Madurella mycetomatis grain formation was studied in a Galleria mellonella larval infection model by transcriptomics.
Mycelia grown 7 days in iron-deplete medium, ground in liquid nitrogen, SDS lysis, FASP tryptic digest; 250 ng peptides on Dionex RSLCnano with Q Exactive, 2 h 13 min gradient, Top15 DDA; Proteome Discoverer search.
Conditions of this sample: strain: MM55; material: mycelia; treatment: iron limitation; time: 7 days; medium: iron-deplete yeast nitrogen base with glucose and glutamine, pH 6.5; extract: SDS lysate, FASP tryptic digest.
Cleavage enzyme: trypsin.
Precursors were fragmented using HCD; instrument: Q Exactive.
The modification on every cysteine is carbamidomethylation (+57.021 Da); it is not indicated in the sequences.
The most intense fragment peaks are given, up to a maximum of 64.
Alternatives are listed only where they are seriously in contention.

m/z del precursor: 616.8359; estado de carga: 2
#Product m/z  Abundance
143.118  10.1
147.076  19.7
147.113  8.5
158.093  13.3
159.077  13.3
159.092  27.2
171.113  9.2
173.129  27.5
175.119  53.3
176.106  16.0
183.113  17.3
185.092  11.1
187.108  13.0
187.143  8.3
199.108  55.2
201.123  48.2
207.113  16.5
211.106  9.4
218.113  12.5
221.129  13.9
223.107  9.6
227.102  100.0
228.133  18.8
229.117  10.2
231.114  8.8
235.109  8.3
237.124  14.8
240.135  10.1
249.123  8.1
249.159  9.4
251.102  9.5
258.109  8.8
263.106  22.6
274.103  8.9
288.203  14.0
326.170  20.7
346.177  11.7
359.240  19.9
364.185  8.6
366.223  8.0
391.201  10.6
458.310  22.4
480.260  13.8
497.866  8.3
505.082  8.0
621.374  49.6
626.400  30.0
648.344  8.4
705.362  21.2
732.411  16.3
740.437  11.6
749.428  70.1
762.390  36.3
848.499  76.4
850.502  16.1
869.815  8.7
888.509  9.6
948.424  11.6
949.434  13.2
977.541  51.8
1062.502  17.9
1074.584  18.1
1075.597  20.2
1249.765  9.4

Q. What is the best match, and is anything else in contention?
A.
1) SAPEVQYVALR, 99%

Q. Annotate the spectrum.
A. 848.499 y7, 749.428 y6, 175.119 y1, 977.541 y8, 621.374 y5, 458.310 y4, 326.170 int PEV, 1075.597 y9 M+1, 359.240 y3, 228.133 a3, 1074.584 y9, 732.411 y6-17, 288.203 y2, 159.077 b2, 158.093 y1-17, 391.201 int VQY

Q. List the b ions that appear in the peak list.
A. b2.

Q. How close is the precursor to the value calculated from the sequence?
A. A theoretical m/z of 616.8353 puts the error at +0.9 ppm.

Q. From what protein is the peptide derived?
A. AP complex subunit beta (MMYC01_203282, A0A175W9I7), residues 297 to 307.